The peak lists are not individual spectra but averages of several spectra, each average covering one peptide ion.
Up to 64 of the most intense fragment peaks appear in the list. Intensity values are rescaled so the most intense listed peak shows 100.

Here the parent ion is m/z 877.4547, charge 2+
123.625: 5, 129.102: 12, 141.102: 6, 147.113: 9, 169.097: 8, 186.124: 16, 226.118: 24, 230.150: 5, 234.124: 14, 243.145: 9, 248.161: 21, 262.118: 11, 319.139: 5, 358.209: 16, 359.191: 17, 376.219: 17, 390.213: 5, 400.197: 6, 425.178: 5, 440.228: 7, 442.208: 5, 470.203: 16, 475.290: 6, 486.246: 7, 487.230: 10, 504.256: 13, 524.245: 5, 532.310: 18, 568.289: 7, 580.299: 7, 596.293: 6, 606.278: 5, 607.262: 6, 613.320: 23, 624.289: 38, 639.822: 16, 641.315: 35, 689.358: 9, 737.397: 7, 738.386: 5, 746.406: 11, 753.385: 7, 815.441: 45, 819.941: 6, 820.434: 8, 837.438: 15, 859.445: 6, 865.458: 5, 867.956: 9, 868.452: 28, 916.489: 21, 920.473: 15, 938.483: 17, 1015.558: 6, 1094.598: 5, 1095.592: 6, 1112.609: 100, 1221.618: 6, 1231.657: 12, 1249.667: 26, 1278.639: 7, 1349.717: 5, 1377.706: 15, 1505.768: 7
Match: NFGK(+58.01)HPVTPWGVQTK (99%)
Mods: carboxymethylation on K4 | Formula: C81H120N22O22 | Calculated mass: 1752.8948 Da | Explained intensity: 57% | Species: Escherichia coli | Order not fixed by the main ion series: P9-W10
Peak identities: 129.10 = y1-H2O; 147.11 = y1; 230.15 = y2-H2O; 234.12 = a2; 248.16 = y2; 262.12 = b2; 319.14 = b3; 358.21 = y3-H2O; 359.19 = y3-NH3; 376.22 = y3; 440.23 = int PWGV; 442.21 = int TPWG; 475.29 = y4; 487.23 = b4-H2O; 532.31 = y5; 568.29 = int PWGVQ; 624.29 = b5-H2O; 738.39 = y13-NH3 2+; 815.44 = y7; 820.43 = y14 2+; 868.45 = precursor-H2O 2+; 916.49 = y8; 1015.56 = y9; 1094.60 = y10-H2O; 1095.59 = y10-NH3; 1112.61 = y10; 1231.66 = y11-H2O; 1249.67 = y11

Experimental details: Organism of origin: Escherichia coli. For these spectra the fragmentation method was HCD.